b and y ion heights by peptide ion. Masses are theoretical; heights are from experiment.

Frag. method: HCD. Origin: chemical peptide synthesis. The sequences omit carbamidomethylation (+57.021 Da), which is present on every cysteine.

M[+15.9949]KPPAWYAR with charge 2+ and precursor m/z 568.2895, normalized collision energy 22
175.12 (Intensität 2) (y_1)
276.14 (Intensität 54) (b_2)
373.19 (Intensität 1) (b_3)
409.22 (Intensität 1) (y_3)
430.72 (Intensität 32) (y_7²⁺)
494.77 (Intensität 1) (y_8²⁺)
541.28 (Intensität 1) (b_5)
595.30 (Intensität 1) (y_4)
666.34 (Intensität 1) (y_5)
727.36 (Intensität 1) (b_6)
763.39 (Intensität 6) (y_6)
860.44 (Intensität 100) (y_7)
961.46 (Intensität 1) (b_8)

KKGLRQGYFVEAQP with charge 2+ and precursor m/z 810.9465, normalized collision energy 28
116.07 (Intensität 5) (y_1)
244.13 (Intensität 3) (y_2)
257.20 (Intensität 3) (b_2)
315.17 (Intensität 2) (y_3)
539.81 (Intensität 3) (b_9²⁺)
589.35 (Intensität 10) (b_10²⁺)
653.87 (Intensität 19) (b_11²⁺)
689.39 (Intensität 39) (b_12²⁺)
753.41 (Intensität 100) (b_13²⁺)
931.55 (Intensität 3) (b_8)
1078.62 (Intensität 3) (b_9)
1177.68 (Intensität 5) (b_10)
1306.73 (Intensität 4) (b_11)
1364.70 (Intensität 2) (y_12)
1377.76 (Intensität 6) (b_12)
1505.82 (Intensität 2) (b_13)

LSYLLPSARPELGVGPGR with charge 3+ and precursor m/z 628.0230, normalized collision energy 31
175.12 (Intensität 1) (y_1)
201.12 (Intensität 3) (b_2)
329.19 (Intensität 1) (y_3)
364.19 (Intensität 11) (b_3)
386.21 (Intensität 1) (y_4)
477.27 (Intensität 5) (b_4)
485.28 (Intensität 1) (y_5)
519.30 (Intensität 1) (y_10²⁺)
542.30 (Intensität 1) (y_6)
554.81 (Intensität 1) (y_11²⁺)
590.35 (Intensität 1) (b_5)
598.33 (Intensität 2) (y_12²⁺)
646.86 (Intensität 100) (y_13²⁺)
655.39 (Intensität 1) (y_7)
703.40 (Intensität 28) (y_14²⁺)
759.94 (Intensität 15) (y_15²⁺)
841.47 (Intensität 13) (y_16²⁺)
881.48 (Intensität 3) (y_9)
884.99 (Intensität 10) (y_17²⁺)

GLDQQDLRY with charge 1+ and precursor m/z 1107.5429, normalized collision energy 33
171.11 (Intensität 2) (b_2)
286.14 (Intensität 5) (b_3)
338.18 (Intensität 7) (y_2)
414.20 (Intensität 7) (b_4)
451.27 (Intensität 100) (y_3)
542.26 (Intensität 5) (b_5)
566.29 (Intensität 6) (y_4)
657.28 (Intensität 7) (b_6)
694.35 (Intensität 4) (y_5)
770.37 (Intensität 4) (b_7)
822.41 (Intensität 94) (y_6)
926.47 (Intensität 16) (b_8)
937.44 (Intensität 6) (y_7)

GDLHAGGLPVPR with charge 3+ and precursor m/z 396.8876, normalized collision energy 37
175.12 (Intensität 44) (y_1)
186.12 (Intensität 3) (y_3²⁺)
234.65 (Intensität 19) (y_4²⁺)
272.17 (Intensität 100) (y_2)
371.24 (Intensität 19) (y_3)
423.20 (Intensität 8) (b_4)
468.29 (Intensität 80) (y_4)
494.24 (Intensität 7) (b_5)
551.26 (Intensität 4) (b_6)
608.28 (Intensität 22) (b_7)

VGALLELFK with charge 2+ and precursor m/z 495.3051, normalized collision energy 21
147.11 (Intensität 12) (y_1)
157.10 (Intensität 47) (b_2)
228.13 (Intensität 47) (b_3)
294.18 (Intensität 10) (y_2)
341.22 (Intensität 15) (b_4)
417.26 (Intensität 17) (y_7²⁺)
454.30 (Intensität 16) (b_5)
536.31 (Intensität 25) (y_4)
649.39 (Intensität 60) (y_5)
762.48 (Intensität 53) (y_6)
833.51 (Intensität 43) (y_7)
890.53 (Intensität 100) (y_8)

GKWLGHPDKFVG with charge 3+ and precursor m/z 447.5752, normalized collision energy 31
175.11 (Intensität 40) (y_2)
186.12 (Intensität 84) (b_2)
322.18 (Intensität 5) (y_3)
331.68 (Intensität 57) (y_6²⁺)
340.19 (Intensität 17) (b_6²⁺)
372.20 (Intensität 26) (b_3)
400.21 (Intensität 18) (y_7²⁺)
428.72 (Intensität 17) (y_8²⁺)
450.27 (Intensität 11) (y_4)
485.26 (Intensität 33) (y_9²⁺)
510.27 (Intensität 11) (b_9²⁺)
542.31 (Intensität 14) (b_5)
565.30 (Intensität 16) (y_5)
578.30 (Intensität 56) (y_10²⁺)
583.81 (Intensität 13) (b_10²⁺)
662.35 (Intensität 100) (y_6)
679.37 (Intensität 26) (b_6)
799.41 (Intensität 4) (y_7)
856.43 (Intensität 33) (y_8)
969.52 (Intensität 10) (y_9)